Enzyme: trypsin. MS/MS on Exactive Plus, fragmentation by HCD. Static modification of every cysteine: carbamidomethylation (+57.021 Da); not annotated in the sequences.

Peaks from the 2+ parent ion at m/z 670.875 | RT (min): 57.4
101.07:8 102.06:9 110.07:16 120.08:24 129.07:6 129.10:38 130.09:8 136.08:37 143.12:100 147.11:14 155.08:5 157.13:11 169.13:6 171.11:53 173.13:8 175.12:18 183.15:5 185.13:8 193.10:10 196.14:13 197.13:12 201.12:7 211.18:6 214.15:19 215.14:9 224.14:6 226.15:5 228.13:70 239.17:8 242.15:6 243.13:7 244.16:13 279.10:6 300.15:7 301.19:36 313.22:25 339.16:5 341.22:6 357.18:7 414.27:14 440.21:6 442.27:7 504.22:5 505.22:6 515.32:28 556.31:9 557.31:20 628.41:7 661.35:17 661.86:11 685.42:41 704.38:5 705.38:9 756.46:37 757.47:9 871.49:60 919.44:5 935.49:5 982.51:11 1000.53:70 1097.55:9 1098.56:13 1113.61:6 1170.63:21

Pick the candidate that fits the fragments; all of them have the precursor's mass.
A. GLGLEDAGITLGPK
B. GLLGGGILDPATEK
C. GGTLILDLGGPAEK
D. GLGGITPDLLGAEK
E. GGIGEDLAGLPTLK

A, i.e. GLGLEDAGITLGPK. b and y ions matched: 15 for A, 5 for B, 2 for C, 6 for D and 5 for E.

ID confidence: 0.99
Assignments:
143.12 → a2
1000.53 → y10
228.13 → b3
871.49 → y9
171.11 → b2
685.42 → y7
129.10 → y1-H2O
756.46 → y8
301.19 → y3
515.32 → y5
313.22 → a4
1170.63 → y12
557.31 → y11²⁺
414.27 → y4
147.11 → y1
244.16 → y2
197.13 → internal-IT-H2O
661.86 → precursor-H2O²⁺
982.51 → y10-H2O
102.06 → immonium E
215.14 → internal-IT
130.09 → y1-NH3
101.07 → internal-AG-CO
357.18 → internal-DAGI
300.15 → internal-GLE
243.13 → internal-LE
341.22 → b4
242.15 → internal-AGI
1113.61 → y11
129.07 → internal-AG
155.08 → internal-GP
226.15 → y2-H2O